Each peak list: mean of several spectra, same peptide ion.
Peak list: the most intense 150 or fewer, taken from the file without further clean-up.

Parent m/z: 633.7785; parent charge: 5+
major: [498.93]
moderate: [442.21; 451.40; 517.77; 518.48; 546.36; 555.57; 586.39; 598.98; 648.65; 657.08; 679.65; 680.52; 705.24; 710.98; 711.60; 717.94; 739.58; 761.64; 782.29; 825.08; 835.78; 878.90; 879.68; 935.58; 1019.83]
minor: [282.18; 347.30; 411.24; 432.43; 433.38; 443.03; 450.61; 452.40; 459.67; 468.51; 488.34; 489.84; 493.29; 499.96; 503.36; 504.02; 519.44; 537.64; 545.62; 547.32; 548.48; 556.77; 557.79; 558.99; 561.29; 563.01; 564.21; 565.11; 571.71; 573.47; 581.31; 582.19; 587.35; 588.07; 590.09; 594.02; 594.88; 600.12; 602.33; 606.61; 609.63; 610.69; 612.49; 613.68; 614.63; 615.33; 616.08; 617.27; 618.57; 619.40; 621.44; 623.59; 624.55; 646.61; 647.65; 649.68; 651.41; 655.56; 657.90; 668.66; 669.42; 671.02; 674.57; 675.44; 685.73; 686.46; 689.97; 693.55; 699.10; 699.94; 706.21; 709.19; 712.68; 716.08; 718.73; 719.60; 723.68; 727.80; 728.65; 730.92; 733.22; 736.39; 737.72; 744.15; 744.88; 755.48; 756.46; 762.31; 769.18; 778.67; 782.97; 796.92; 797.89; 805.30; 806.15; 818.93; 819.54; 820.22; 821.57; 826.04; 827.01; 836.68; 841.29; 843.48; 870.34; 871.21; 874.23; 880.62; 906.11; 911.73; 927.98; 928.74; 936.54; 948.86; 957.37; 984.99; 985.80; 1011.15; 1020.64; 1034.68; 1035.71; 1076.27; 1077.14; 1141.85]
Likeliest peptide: (+304.21)-QIFQNVQM(+15.99)SVNFLVSLLK(+304.21)K(+304.21) (prob. 0.65); alternatively (+304.21)-QLFQNVQM(+15.99)SVNFLVSLLK(+304.21)K(+304.21) (prob. 0.35)
Peak annotations under the best match: 433.38 -> b1 or y1-H2O, 442.21 -> y2^2, 451.40 -> y1, 452.40 -> y1 M+1, 498.93 -> y3^2, 518.48 -> a2, 546.36 -> b2, 547.32 -> b2 M+1, 555.57 -> y4^2, 598.98 -> y5^2, 648.65 -> y6^2, 693.55 -> b3, 705.24 -> y7^2 or y13-H2O^3, 739.58 -> b10-H2O^2, 782.29 -> y15^3, 821.57 -> b4, 825.08 -> y16^3, 835.78 -> y9^2, 878.90 -> b12^2, 935.58 -> b5 or b13^2, 1019.83 -> b15-H2O^2, 1034.68 -> b6, 1035.71 -> b6 M+1

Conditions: The origin of the sample is Arabidopsis thaliana. Dissociation method: CID. Low-resolution MS/MS; allow 0.5 m/z on fragment masses.